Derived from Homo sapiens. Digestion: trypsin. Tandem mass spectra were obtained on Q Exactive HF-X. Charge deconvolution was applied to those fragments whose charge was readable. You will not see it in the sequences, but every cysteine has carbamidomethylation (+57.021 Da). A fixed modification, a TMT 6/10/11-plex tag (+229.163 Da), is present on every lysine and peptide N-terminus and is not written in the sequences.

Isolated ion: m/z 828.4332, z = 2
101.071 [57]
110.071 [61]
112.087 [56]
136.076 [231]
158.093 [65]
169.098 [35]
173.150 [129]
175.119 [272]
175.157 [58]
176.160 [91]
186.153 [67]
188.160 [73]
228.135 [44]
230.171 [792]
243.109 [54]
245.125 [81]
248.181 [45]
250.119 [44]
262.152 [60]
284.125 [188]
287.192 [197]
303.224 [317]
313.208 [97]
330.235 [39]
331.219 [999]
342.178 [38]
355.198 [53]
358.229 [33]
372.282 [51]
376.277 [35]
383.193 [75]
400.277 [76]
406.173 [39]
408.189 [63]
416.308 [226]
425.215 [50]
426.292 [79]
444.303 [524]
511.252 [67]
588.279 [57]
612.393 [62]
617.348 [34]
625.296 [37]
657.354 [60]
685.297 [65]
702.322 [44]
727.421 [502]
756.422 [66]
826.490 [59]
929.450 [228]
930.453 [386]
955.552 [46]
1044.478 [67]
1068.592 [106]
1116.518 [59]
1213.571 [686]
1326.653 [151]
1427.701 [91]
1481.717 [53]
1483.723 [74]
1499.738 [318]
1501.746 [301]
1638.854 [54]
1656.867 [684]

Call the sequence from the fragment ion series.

The precursor at m/z 828.4332, charge 2+, has a neutral mass of 1654.852 Da.

y-ion series, C-terminus onward, starting at 19.018 (water plus a proton):
y1 175.119: +156.101 = R
y2 262.152: +87.033 = S
y3 425.215: +163.063 = Y
y4 588.279: +163.064 = Y
y5 702.322: +114.043 = N
y7 929.450: +227.128 = a gap that may be A + R, or L/I + N, or Q + V (this step gives no order)
y8 1044.478: +115.028 = D
From the final y ion to the full peptide (MH+): 611.38 = a gap that this step does not resolve

b-ion ladder, read starting at the N-terminus, from a single proton (1.007):
b1 331.219: +330.212 = T with the terminal +229.16
b2 444.303: +113.084 = L/I
b4 612.393: +168.090 = a gap that may be A + P (this step gives no order)
b5 727.421: +115.028 = D
b6 826.490: +99.069 = V
b8 1068.592: +242.102 = a gap that may be N + Q (this step gives no order)

Across the two ladders, b 826.490 to the complement of y 702.322: 128.05 = Q

What the steps support is TL{168.090}DVQNYYSR; they leave the rest open. Read L as L or I.

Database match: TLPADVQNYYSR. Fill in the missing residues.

The gap of 168.090 is PA, calculated 168.090.
Calculated mass 1654.852 Da; observed 1654.852 Da.

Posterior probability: 99%
Assignments: {"331.219": "b1", "230.171": "tag ion", "444.303": "b2", "727.421": "b5", "303.224": "a1", "175.119": "y1", "136.076": "imm. Y", "929.450": "y7", "416.308": "a2", "284.125": "internal PAD", "1068.592": "b8", "245.125": "y2-NH3", "426.292": "b2-H2O", "383.193": "internal PADV", "511.252": "internal PADVQ", "1044.478": "y8", "158.093": "y1-NH3", "685.297": "y5-NH3", "408.189": "y3-NH3", "612.393": "b4", "262.152": "y2", "826.490": "b6", "588.279": "y4", "101.071": "imm. Q", "112.087": "imm. R-NH3", "243.109": "internal QN", "425.215": "y3", "228.135": "internal VQ", "702.322": "y5", "406.173": "internal QNY", "342.178": "internal VQN", "625.296": "internal PADVQN", "169.098": "internal PA"}